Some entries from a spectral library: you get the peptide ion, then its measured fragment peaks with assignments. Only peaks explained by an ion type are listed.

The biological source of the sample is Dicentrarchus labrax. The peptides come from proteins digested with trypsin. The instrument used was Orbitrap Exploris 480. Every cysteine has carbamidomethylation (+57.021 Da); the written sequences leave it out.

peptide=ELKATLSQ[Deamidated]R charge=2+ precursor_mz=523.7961
158.093, 4 "y1-17"
175.119, 28 "y1"
200.139, 3 "int. KA"
215.139, 33 "a2"
217.082, 6 "int. SQ[Deamidated]"
225.124, 4 "b2-18"
242.187, 5 "int. LK"
243.135, 3 "b2"
304.161, 3 "y2"
353.218, 4 "b3-18"
374.166, 3 "y3-17"
391.195, 13 "y3"
393.728, 4 "y7-18^2"
394.218, 10 "y7-17^2"
402.733, 35 "y7^2"
424.254, 16 "b4-18"
442.266, 6 "b4"
459.277, 9 "y8^2"
504.277, 17 "y4"
514.792, 57 "precursor-18^2"
605.326, 58 "y5"
658.360, 6 "y6-18"
676.363, 100 "y6"
787.432, 3 "y7-17"
804.455, 37 "y7"
Probability correct: 0.99